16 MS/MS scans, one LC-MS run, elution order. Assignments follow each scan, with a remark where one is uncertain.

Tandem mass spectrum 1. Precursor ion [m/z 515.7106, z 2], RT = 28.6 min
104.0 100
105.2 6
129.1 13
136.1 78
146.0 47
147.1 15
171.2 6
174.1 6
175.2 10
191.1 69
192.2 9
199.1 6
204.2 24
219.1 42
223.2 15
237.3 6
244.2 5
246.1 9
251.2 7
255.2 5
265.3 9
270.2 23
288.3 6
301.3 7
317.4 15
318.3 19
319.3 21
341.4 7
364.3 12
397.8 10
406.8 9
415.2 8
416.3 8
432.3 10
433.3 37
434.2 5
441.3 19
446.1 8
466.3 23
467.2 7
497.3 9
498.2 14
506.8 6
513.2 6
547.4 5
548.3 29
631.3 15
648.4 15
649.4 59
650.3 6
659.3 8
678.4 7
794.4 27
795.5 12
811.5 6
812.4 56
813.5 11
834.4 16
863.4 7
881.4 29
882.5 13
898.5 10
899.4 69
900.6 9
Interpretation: MSYTDNN[Deamidated]GK, favoured, 65% or MSYTDN[Deamidated]NGK, outside chance, 30%
Positional isomers that this scan does not fully resolve.
Neutral mass: 1029.407 Da
Identified fragments, taking the likeliest candidate: 204.2 y2, 319.3 y3, 433.3 y4, 548.3 y5, 649.4 y6, 812.4 y7, 406.8 y7^2, 899.4 y8, 219.1 b2, 129.1 y1-H2O, 301.3 y3-H2O, 631.3 y6-H2O, 794.4 y7-H2O, 881.4 y8-H2O, 364.3 b3-H2O, 191.1 a2, 506.8 precursor-H2O^2, 136.1 immonium Y, 434.2 y4 13C, 650.3 y6 13C, 795.5 y7-H2O 13C, 813.5 y7 13C, 882.5 y8-H2O 13C, 900.6 y8 13C

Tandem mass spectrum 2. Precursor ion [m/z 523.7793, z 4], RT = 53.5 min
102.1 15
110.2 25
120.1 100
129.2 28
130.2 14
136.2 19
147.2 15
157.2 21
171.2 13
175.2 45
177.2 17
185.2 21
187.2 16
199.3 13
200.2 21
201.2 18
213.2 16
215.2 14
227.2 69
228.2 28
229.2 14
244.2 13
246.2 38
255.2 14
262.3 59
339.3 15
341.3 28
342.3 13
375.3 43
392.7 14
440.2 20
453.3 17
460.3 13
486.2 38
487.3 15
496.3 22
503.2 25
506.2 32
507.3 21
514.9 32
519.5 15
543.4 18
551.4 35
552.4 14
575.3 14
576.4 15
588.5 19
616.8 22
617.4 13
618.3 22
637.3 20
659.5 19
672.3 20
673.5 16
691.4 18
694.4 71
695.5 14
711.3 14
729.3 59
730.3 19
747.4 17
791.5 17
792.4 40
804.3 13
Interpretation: ALRPLPDKFHGLQ[Deamidated]DQEAR, probable, 90% or ALRPLPDKFHGLQDQ[Deamidated]EAR, outside chance, 5%
Positional isomers that this scan does not fully resolve.
Neutral mass: 2091.088 Da
Identified fragments, taking the likeliest candidate: 175.2 y1, 246.2 y2, 375.3 y3, 503.2 y4, 618.3 y5, 747.4 y6, 514.9 y13^3, 185.2 b2, 341.3 b3, 171.2 b3^2, 551.4 b5, 588.5 b10^2, 157.2 a2 or y1-H2O, 110.2 immonium H, 120.1 immonium F, 552.4 b5 13C

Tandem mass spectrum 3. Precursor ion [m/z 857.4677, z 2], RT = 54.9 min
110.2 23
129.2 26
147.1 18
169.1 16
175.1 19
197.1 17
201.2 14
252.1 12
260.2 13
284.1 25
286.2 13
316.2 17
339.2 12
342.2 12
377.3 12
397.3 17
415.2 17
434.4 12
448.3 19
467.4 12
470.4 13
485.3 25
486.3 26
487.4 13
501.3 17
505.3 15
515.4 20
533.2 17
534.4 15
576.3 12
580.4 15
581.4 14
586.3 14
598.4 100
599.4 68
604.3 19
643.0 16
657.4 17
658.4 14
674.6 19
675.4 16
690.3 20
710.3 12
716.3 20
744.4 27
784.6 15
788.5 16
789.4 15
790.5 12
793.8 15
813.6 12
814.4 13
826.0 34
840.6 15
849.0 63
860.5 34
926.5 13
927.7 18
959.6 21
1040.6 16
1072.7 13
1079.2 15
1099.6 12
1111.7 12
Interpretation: [Acetyl]-GGAPAHAALLSQPPGSLK, favoured, 80%
Neutral mass: 1712.921 Da
Identified fragments: 147.1 y1, 260.2 y2, 501.3 y5, 598.4 y6, 813.6 y8, 926.5 y9, 533.2 b6, 604.3 b7, 788.5 b9, 580.4 y6-H2O, 515.4 b6-H2O, 586.3 b7-H2O, 657.4 b8-H2O, 1099.6 b12-NH3, 505.3 a6, 576.3 a7, 129.2 a2 or y1-H2O, 110.2 immonium H

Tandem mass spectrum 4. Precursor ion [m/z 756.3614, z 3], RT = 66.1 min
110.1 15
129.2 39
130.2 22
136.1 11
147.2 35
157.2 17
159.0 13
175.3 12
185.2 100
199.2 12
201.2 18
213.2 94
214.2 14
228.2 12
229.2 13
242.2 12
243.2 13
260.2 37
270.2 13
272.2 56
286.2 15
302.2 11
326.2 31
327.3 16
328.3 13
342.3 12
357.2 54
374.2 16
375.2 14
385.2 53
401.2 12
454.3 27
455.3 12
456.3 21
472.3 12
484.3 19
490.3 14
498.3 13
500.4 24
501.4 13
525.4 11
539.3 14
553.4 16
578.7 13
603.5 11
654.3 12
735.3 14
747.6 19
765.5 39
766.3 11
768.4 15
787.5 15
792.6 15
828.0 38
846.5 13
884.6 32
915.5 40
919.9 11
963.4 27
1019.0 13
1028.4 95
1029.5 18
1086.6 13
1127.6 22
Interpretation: VLESAIANAEH[Carbamidomethyl]NDGADIDDLK, uncertain, 60% or VLESAIANAE[Carbamidomethyl]HNDGADIDDLK, outside chance, 5% or VLESAIANAEHND[Carbamidomethyl]GADIDDLK, outside chance, 5%
Positional isomers that this scan does not fully resolve.
Neutral mass: 2266.062 Da
Identified fragments, taking the likeliest candidate: 147.2 y1, 260.2 y2, 490.3 y4, 603.5 y5, 302.2 y5^2, 846.5 y8, 735.3 y13^2, 792.6 y14^2, 828.0 y15^2, 884.6 y16^2, 919.9 y17^2, 963.4 y18^2, 1028.4 y19^2, 213.2 b2, 342.3 b3, 500.4 b5, 654.3 b12^2, 129.2 y1-H2O, 242.2 y2-H2O, 243.2 y2-NH3, 185.2 a2

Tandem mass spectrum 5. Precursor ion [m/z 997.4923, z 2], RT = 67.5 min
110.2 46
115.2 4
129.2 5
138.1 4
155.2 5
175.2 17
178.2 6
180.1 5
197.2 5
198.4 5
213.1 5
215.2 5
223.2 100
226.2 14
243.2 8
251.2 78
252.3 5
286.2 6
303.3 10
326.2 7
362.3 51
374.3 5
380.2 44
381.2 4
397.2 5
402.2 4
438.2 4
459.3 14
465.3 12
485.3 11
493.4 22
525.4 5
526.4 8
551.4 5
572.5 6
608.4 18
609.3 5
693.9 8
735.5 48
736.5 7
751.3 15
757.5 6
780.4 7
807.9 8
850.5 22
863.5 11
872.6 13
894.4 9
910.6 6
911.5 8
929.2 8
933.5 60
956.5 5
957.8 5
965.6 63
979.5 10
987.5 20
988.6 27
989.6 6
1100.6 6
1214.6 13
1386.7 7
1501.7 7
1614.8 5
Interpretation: HIEIN[Deamidated]GDNLHDYLGVQR, secure, 99%
Neutral mass: 1992.970 Da
Identified fragments: 175.2 y1, 303.3 y2, 402.2 y3, 459.3 y4, 572.5 y5, 735.5 y6, 850.5 y7, 987.5 y8, 1100.6 y9, 1214.6 y10, 1386.7 y12, 693.9 y12^2, 1501.7 y13, 751.3 y13^2, 1614.8 y14, 807.9 y14^2, 872.6 y15^2, 929.2 y16^2, 251.2 b2, 380.2 b3, 493.4 b4, 608.4 b5, 780.4 b7, 894.4 b8, 910.6 b16^2, 286.2 y2-NH3, 485.3 y8-H2O^2, 863.5 y15-H2O^2, 362.3 b3-H2O, 223.2 a2, 465.3 a4, 979.5 a9, 988.6 precursor-H2O^2, 381.2 b3 13C, 609.3 b5 13C, 736.5 y6 13C

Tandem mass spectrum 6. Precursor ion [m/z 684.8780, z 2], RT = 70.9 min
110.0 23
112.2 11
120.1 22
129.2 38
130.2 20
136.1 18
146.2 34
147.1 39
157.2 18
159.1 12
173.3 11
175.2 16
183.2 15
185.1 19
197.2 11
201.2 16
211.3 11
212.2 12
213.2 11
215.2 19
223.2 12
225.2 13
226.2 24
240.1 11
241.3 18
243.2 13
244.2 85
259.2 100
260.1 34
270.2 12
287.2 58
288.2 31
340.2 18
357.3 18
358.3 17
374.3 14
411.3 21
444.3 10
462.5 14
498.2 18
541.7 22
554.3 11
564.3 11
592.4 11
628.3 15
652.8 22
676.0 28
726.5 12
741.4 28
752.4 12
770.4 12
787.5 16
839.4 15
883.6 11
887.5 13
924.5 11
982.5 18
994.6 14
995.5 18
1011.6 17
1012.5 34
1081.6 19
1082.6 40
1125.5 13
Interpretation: [Delta:H(2)C(2)]-LFASHSTIELPK, outside chance, 30%
Neutral mass: 1367.741 Da
Identified fragments: 147.1 y1, 244.2 y2, 357.3 y3, 787.5 y7, 924.5 y8, 1011.6 y9, 1082.6 y10, 287.2 b2, 358.3 b3, 770.4 b7, 883.6 b8, 1012.5 b9, 1125.5 b10, 129.2 y1-H2O, 226.2 y2-H2O, 564.3 b5-H2O, 752.4 b7-H2O, 112.2 a1, 259.2 a2, 340.2 b3-H2O or y3-NH3, 554.3 a5 or b10-H2O^2, 994.6 y9-NH3 or b9-H2O, 676.0 precursor-H2O^2, 110.0 immonium H, 120.1 immonium F

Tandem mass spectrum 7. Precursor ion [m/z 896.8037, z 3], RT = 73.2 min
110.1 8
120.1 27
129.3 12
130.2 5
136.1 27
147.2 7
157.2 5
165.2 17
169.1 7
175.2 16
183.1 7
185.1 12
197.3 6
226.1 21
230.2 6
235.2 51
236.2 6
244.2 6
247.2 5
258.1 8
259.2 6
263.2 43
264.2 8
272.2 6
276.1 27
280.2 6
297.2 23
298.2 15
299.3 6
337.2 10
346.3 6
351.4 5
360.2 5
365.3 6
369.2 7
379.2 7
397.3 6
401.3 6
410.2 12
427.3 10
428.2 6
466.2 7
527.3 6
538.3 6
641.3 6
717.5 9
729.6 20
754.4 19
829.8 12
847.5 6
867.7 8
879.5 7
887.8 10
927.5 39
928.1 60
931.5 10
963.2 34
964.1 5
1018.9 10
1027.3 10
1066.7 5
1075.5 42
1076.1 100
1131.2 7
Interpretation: YVFQPQAPVTVPVAGSDEQFPVRR via the M+1 peak, secure, 99%
Neutral mass: 2687.389 Da (M+1 peak)
Identified fragments: 175.2 y1, 527.3 y4, 729.6 y13^2, 829.8 y15^2, 927.5 y17^2, 963.2 y18^2, 1027.3 y19^2, 1075.5 y20^2, 717.5 y20^3, 263.2 b2, 410.2 b3, 538.3 b4, 157.2 y1-H2O, 1066.7 y20-H2O^2, 235.2 a2, 754.4 y21-H2O^3 or y21-NH3^3, 931.5 y7 or b8, 120.1 immonium F, 136.1 immonium Y

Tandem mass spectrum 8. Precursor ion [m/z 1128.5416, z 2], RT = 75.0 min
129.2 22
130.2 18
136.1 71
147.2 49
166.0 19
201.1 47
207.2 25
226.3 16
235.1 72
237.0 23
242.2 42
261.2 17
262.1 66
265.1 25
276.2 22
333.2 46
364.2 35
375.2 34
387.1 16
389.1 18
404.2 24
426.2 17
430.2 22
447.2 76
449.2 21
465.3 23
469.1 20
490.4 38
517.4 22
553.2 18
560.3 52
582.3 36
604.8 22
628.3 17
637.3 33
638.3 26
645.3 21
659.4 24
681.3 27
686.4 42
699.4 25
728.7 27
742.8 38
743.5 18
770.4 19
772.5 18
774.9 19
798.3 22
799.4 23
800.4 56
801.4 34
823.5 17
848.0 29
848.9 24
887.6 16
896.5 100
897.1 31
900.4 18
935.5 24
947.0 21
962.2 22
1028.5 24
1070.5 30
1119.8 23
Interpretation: unidentified
Neutral mass: 2255.069 Da

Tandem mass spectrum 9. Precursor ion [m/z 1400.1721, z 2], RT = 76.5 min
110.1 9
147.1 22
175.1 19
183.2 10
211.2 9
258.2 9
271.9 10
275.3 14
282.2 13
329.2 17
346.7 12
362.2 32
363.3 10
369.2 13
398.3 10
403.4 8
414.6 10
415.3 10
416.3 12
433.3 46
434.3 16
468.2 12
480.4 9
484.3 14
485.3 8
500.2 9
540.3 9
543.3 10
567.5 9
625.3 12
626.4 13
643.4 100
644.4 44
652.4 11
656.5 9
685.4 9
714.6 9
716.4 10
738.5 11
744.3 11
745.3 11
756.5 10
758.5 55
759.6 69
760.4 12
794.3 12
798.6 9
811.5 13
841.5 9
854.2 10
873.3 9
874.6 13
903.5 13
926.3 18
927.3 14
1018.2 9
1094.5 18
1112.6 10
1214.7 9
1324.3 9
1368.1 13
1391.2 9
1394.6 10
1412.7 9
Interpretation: EC[Carbamidomethyl]GLTLHDGEVSLPAAEDM[Oxidation]LPIASQK via the M+2 peak, secure, 99%
Neutral mass: 2798.330 Da (M+2 peak)
Identified fragments: 147.1 y1, 275.3 y2, 362.2 y3, 433.3 y4, 643.4 y6, 756.5 y7, 903.5 y8, 811.5 b7, 1112.6 b10, 258.2 y2-NH3, 415.3 y4-H2O, 416.3 y4-NH3, 626.4 y6-NH3, 738.5 y7-H2O, 329.2 b3-H2O, 543.3 b5-H2O, 1094.5 b10-H2O, 110.1 immonium H, 363.3 y3 13C, 434.3 y4 13C, 644.4 y6 13C

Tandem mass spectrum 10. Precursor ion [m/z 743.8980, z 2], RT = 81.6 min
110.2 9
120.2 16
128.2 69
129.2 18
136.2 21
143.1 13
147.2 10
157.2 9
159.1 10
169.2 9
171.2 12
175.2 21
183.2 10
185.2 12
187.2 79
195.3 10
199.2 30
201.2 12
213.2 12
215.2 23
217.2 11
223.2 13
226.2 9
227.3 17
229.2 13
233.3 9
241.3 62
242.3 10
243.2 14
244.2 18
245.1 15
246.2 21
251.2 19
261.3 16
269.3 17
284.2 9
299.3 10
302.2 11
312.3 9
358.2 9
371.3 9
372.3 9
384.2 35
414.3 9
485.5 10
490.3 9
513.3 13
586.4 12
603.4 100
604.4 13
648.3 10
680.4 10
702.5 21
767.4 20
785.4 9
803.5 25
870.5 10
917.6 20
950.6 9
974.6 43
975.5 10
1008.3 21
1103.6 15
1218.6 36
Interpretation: [Acetyl]-LLDEGNTVPFIAR, favoured, 80%
Neutral mass: 1485.781 Da
Identified fragments: 175.2 y1, 246.2 y2, 603.4 y5, 702.5 y6, 803.5 y7, 917.6 y8, 974.6 y9, 1103.6 y10, 1218.6 y11, 269.3 b2, 384.2 b3, 513.3 b4, 785.4 b7, 157.2 y1-H2O, 229.2 y2-NH3, 586.4 y5-NH3, 251.2 b2-H2O, 767.4 b7-H2O, 128.2 a1, 241.3 a2, 120.2 immonium F, 604.4 y5 13C, 975.5 y9 13C

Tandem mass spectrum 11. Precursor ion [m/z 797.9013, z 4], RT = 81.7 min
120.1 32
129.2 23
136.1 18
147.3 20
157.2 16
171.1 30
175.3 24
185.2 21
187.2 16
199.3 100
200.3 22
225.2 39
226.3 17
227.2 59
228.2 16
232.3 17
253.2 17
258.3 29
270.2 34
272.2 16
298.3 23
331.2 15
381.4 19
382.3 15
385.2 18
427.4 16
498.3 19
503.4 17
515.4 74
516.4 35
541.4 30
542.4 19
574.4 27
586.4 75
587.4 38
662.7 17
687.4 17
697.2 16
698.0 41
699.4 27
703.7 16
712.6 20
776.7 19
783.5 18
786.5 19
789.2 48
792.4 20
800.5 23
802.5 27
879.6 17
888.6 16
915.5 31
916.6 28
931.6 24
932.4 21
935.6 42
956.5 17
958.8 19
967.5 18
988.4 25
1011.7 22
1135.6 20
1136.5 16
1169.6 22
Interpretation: LLASPSTC[Carbamidomethyl]VQFKPHC[Carbamidomethyl]ANFTLDTIAPGWR via the M+1 peak, secure, 99%
Neutral mass: 3187.576 Da (M+1 peak)
Identified fragments: 175.3 y1, 515.4 y4, 258.3 y4^2, 586.4 y5, 699.4 y6, 800.5 y7, 915.5 y8, 935.6 y24^3, 227.2 b2, 298.3 b3, 385.2 b4, 956.5 b17^2, 157.2 y1-H2O, 498.3 y4-NH3, 783.5 y7-NH3, 199.3 a2, 270.2 a3, 541.4 a6, 802.5 a8 or y14-H2O^2, 120.1 immonium F, 587.4 y5 13C

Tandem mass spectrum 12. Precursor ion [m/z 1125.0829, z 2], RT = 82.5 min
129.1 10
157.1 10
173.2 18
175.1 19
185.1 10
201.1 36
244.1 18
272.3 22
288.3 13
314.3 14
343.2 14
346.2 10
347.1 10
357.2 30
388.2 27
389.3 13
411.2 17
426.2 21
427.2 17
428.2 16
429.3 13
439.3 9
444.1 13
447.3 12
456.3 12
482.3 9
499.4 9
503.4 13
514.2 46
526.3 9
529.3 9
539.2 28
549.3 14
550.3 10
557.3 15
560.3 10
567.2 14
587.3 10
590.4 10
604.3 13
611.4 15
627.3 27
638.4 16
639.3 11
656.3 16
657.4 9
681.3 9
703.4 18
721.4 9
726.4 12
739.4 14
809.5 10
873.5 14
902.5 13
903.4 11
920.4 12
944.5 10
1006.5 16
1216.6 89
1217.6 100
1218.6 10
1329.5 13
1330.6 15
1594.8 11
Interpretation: TVIN[Deamidated]QVTYLPISSEVTDVNR, favoured, 75% or TVINQ[Deamidated]VTYLPISSEVTDVNR, outside chance, 20%
Positional isomers that this scan does not fully resolve.
Neutral mass: 2248.151 Da
Identified fragments, taking the likeliest candidate: 175.1 y1, 388.2 y3, 503.4 y4, 604.3 y5, 703.4 y6, 1006.5 y9, 560.3 y10^2, 1216.6 y11, 201.1 b2, 314.3 b3, 557.3 b5, 656.3 b6, 920.4 b8, 1330.6 b12, 157.1 y1-H2O, 587.3 y5-NH3, 411.2 b4-H2O, 539.2 b5-H2O, 638.4 b6-H2O, 739.4 b7-H2O, 173.2 a2, 529.3 a5

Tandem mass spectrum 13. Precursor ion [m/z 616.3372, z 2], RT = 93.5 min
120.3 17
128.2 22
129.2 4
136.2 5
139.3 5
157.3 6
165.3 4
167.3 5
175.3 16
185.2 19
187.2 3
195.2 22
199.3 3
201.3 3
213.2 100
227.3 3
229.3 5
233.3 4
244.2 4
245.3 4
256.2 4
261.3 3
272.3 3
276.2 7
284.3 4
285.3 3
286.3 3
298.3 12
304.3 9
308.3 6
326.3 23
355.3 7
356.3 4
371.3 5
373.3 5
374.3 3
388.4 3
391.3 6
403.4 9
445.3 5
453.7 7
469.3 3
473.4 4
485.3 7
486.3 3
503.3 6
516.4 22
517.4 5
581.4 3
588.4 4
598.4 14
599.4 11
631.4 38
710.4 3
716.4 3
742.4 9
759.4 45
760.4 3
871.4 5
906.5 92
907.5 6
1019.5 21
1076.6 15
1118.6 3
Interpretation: [Acetyl]-IGIFQDLVER, favoured, 80%
Neutral mass: 1230.660 Da
Identified fragments: 175.3 y1, 304.3 y2, 403.4 y3, 516.4 y4, 631.4 y5, 759.4 y6, 906.5 y7, 1019.5 y8, 1076.6 y9, 213.2 b2, 326.3 b3, 473.4 b4, 716.4 b6, 286.3 y2-H2O, 742.4 y6-NH3, 195.2 b2-H2O, 308.3 b3-H2O, 128.2 a1, 185.2 a2, 298.3 a3, 120.3 immonium F, 517.4 y4 13C, 760.4 y6 13C, 907.5 y7 13C

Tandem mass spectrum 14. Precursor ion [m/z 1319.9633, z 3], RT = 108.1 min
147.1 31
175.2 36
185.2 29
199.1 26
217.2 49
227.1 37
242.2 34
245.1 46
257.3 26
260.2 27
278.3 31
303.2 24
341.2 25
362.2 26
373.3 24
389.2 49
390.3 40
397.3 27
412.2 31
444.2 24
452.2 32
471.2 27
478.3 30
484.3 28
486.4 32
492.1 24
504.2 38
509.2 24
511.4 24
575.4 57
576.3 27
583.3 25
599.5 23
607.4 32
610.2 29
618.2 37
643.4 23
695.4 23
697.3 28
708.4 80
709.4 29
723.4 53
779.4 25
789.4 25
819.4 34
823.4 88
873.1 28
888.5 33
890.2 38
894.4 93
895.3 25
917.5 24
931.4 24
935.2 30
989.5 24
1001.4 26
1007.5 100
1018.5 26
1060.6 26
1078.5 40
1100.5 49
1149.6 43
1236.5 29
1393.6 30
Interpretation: VLC[Carbamidomethyl]GITADTIM[Oxidation]LQPFPQYDASQVDEAALADTEW[Dioxidation]LK, uncertain, 40%
Neutral mass: 3956.868 Da
Identified fragments: 147.1 y1, 260.2 y2, 478.3 y3, 607.4 y4, 708.4 y5, 823.4 y6, 894.4 y7, 1007.5 y8, 504.2 y8^2, 1078.5 y9, 1149.6 y10, 575.4 y10^2, 1393.6 y12, 890.2 y16^2, 373.3 b3, 931.4 b9, 242.2 y2-H2O, 989.5 y8-H2O, 1060.6 y9-H2O, 185.2 a2, 412.2 b4-H2O or y6^2, 697.3 b7-H2O or y12^2, 709.4 y5 13C, 895.3 y7 13C

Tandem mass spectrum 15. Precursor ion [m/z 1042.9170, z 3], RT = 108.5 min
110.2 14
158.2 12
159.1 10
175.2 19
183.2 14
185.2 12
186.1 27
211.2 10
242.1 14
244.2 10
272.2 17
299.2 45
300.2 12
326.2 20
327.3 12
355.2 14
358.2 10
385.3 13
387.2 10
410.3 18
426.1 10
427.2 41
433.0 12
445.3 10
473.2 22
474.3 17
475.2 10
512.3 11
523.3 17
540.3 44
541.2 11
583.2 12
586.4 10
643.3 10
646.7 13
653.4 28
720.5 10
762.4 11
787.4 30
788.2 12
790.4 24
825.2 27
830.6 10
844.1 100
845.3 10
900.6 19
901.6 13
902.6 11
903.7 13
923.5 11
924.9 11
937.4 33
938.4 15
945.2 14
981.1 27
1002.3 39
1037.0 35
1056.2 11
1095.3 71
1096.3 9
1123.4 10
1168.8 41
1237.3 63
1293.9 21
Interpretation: NALQLLHFWNSDIPLAQGAATPLLRPLR via the M+1 peak, secure, 99%
Neutral mass: 3125.729 Da (M+1 peak)
Identified fragments: 175.2 y1, 385.3 y3, 433.0 y7^2, 787.4 y15^2, 844.1 y16^2, 945.2 y18^2, 1002.3 y19^2, 1095.3 y20^2, 1168.8 y21^2, 1237.3 y22^2, 1293.9 y23^2, 186.1 b2, 299.2 b3, 427.2 b4, 540.3 b5, 653.4 b6, 790.4 b7, 937.4 b8, 720.5 b12^2, 410.3 b4-NH3, 512.3 a5, 762.4 a7, 158.2 a2 or y1-NH3, 523.3 b5-NH3 or y4-H2O, 825.2 y22^3 or b14^2, 110.2 immonium H, 938.4 b8 13C

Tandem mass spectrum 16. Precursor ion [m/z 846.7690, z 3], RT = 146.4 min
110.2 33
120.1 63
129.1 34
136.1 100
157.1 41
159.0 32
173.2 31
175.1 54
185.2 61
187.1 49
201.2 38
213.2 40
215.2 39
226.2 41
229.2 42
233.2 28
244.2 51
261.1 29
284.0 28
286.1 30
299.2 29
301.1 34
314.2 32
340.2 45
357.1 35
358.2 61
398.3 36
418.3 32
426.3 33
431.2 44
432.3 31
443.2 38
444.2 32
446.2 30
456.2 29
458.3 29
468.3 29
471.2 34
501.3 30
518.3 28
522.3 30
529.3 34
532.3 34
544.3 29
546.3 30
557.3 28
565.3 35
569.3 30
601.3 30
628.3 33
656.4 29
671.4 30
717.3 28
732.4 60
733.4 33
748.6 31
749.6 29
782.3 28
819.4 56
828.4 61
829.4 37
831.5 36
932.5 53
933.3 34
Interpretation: AIATSIVDAVDDTGYLTVSLDEIR via the M+1 peak, probable, 90%
Neutral mass: 2537.285 Da (M+1 peak)
Identified fragments: 175.1 y1, 532.3 y4, 732.4 y6, 831.5 y7, 932.5 y8, 185.2 b2, 357.1 b4, 557.3 b6, 656.4 b7, 157.1 y1-H2O or a2, 136.1 immonium Y, 733.4 y6 13C, 933.3 y8 13C

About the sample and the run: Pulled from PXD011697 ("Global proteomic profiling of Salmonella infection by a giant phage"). Sample conditions: organism: Salmonella enterica serovar Typhimurium; material: cells; medium: M9CA medium with glucose. Cleaved with trypsin. The mass spectrometer used for acquisition was Orbitrap Fusion Lumos. Fragment tolerance: 0.5 m/z.